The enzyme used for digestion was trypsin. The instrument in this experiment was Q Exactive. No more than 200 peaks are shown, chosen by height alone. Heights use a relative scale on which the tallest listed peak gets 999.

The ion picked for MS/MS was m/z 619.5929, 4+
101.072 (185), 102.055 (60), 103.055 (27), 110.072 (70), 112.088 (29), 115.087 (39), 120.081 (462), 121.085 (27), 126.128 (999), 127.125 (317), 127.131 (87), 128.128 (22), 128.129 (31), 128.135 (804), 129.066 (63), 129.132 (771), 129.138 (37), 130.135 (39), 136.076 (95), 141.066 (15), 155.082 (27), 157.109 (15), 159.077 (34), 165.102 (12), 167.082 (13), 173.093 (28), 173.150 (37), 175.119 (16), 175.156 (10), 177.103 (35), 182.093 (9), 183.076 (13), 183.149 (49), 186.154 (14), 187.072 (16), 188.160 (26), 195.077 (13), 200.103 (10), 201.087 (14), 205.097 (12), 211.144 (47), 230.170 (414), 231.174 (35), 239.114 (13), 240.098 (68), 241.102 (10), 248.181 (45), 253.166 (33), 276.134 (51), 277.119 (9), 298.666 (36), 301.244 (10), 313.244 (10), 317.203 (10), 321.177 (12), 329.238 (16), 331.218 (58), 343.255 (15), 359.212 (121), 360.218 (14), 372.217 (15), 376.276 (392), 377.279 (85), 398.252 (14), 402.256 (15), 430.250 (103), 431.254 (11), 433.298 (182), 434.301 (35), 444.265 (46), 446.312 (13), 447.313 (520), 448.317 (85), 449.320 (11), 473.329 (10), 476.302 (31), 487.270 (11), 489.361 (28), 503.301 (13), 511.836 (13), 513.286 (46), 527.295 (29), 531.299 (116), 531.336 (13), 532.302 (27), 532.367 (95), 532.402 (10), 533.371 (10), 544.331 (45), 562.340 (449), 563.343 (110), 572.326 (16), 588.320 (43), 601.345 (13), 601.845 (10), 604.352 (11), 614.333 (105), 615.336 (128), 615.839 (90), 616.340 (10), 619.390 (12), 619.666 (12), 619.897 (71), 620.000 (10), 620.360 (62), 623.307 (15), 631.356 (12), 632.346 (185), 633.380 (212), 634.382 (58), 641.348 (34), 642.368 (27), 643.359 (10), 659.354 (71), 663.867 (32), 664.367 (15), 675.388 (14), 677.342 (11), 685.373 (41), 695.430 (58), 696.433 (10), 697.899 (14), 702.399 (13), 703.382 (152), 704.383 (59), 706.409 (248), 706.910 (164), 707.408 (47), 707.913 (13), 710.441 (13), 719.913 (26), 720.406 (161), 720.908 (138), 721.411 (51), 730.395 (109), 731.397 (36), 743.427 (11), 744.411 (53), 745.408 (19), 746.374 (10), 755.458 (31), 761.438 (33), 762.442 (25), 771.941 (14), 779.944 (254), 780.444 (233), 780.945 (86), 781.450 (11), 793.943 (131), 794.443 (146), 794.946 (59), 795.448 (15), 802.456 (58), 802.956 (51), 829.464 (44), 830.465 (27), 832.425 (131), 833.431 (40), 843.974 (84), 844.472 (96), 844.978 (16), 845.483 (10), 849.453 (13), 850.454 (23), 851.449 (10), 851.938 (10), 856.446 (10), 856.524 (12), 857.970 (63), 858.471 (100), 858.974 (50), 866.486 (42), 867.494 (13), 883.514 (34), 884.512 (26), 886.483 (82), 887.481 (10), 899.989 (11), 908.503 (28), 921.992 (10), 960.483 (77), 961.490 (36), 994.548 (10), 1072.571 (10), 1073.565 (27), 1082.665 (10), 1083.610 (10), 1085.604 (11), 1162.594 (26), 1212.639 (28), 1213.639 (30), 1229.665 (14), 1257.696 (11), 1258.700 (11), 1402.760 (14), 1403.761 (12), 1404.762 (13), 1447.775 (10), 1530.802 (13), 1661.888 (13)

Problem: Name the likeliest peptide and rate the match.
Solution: [TMT6plex]-EATTAEQLRPLFQQADAK[TMT6plex] (99%)

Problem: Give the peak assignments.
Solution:
m/z 376.276: y1
m/z 447.313: y2
m/z 562.340: y3
m/z 633.380: y4
m/z 761.438: y5
m/z 359.212: b1
m/z 430.250: b2
m/z 531.299: b3
m/z 632.346: b4
m/z 703.382: b5
m/z 832.425: b6
m/z 960.483: b7
m/z 1073.565: b8
m/z 1229.665: b9
m/z 615.336: b9^2
m/z 663.867: b10^2
m/z 720.406: b11^2
m/z 793.943: b12^2
m/z 857.970: b13^2
m/z 921.992: b14^2
m/z 544.331: y3-H2O
m/z 743.427: y5-H2O
m/z 744.411: y5-NH3
m/z 372.217: y5-H2O^2
m/z 513.286: b3-H2O
m/z 614.333: b4-H2O
m/z 685.373: b5-H2O
m/z 1212.639: b9-NH3
m/z 849.453: b13-NH3^2
m/z 331.218: a1
m/z 402.256: a2
m/z 503.301: a3
m/z 604.352: a4
m/z 675.388: a5
m/z 155.082: int(AT-H2O)
m/z 159.077: int(AD-CO)
m/z 173.093: int(AT)
m/z 183.076: int(AE-H2O)
m/z 183.149: int(PL-CO)
m/z 187.072: int(AD)
m/z 200.103: int(QA)
m/z 201.087: int(AE)
m/z 211.144: int(PL)
m/z 276.134: int(FQ)
m/z 398.252: int(QLR)
m/z 527.295: int(EQLR)
m/z 101.072: immonium Q
m/z 102.055: immonium E
m/z 112.088: immonium R-NH3
m/z 120.081: immonium F
m/z 230.170: whole tag
m/z 126.128: tag reporter
m/z 127.125: tag reporter
m/z 127.131: tag reporter
m/z 128.128: tag reporter
m/z 128.129: tag reporter
m/z 128.135: tag reporter
m/z 129.132: tag reporter
m/z 129.138: tag reporter
m/z 130.135: tag reporter
m/z 121.085: immonium F iso1
m/z 231.174: whole tag iso1
m/z 360.218: b1 iso1
m/z 377.279: y1 iso1
m/z 431.254: b2 iso1
m/z 448.317: y2 iso1
m/z 449.320: y2 iso2
m/z 532.302: b3 iso1
m/z 563.343: y3 iso1
m/z 615.839: b9^2 iso1
m/z 616.340: b9^2 iso2
m/z 634.382: y4 iso1
m/z 664.367: b10^2 iso1
m/z 704.383: b5 iso1
m/z 720.908: b11^2 iso1
m/z 721.411: b11^2 iso2
m/z 762.442: y5 iso1
m/z 794.443: b12^2 iso1
m/z 794.946: b12^2 iso2
m/z 795.448: b12^2 iso3
m/z 833.431: b6 iso1
m/z 858.471: b13^2 iso1
m/z 858.974: b13^2 iso2
m/z 961.490: b7 iso1
m/z 1213.639: b9-NH3 iso1

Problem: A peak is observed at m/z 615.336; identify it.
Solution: m/z 615.336 represents b9^2, namely the first 9 residues (EATTAEQLR), charge 2+.